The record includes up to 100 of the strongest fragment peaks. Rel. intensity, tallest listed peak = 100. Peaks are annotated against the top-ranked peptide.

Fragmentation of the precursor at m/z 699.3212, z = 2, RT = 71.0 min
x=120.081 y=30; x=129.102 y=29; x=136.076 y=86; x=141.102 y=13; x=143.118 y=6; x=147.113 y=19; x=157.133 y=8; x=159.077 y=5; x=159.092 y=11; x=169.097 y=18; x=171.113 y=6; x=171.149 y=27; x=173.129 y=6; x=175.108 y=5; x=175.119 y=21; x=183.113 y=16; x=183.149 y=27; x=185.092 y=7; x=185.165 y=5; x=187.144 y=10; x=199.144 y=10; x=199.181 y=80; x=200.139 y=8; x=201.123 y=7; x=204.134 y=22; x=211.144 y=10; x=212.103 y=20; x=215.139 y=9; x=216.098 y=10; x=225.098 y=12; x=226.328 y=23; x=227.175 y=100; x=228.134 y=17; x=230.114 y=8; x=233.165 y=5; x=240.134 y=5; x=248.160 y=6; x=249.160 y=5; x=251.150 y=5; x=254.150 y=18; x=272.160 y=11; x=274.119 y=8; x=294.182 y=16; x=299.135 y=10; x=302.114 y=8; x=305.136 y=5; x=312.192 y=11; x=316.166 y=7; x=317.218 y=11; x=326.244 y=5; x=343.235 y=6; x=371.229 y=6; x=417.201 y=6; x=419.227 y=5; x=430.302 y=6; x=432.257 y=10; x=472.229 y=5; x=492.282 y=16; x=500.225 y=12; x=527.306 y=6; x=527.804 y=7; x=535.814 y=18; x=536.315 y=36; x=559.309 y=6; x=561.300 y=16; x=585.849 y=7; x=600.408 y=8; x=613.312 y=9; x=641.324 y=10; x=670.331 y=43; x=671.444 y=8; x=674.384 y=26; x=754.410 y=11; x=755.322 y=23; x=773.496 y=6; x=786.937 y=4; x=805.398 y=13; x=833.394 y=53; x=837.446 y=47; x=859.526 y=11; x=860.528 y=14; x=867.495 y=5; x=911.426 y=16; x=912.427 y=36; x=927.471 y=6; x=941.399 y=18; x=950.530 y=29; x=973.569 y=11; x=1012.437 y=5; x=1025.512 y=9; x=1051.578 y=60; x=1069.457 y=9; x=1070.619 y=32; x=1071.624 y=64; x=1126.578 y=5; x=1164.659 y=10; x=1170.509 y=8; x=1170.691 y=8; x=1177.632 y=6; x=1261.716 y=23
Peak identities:
120.081	imm. F
129.102	y1-H2O
147.113	y1
159.092	imm. W
200.139	a2
228.134	b2
248.160	y2
492.282	y4
755.322	y7
941.399	y8
1012.437	y9
1069.457	y10
1170.509	y11
Peptide candidates:
#1 LNTGAWGCCPFTK [90%]
Modifications: none; Elemental formula: C62H92N16O17S2; Calculated monoisotopic mass: 1396.6268 Da; Cleavages seen: 8 of 12; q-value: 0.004

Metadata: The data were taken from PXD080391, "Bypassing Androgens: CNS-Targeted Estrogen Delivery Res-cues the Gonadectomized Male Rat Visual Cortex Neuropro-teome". Organism(s): Rattus norvegicus. Experimental condition: strain: Brown Norway; material: visual cortex. The protease here was trypsin. Instrument: Orbitrap Exploris 480.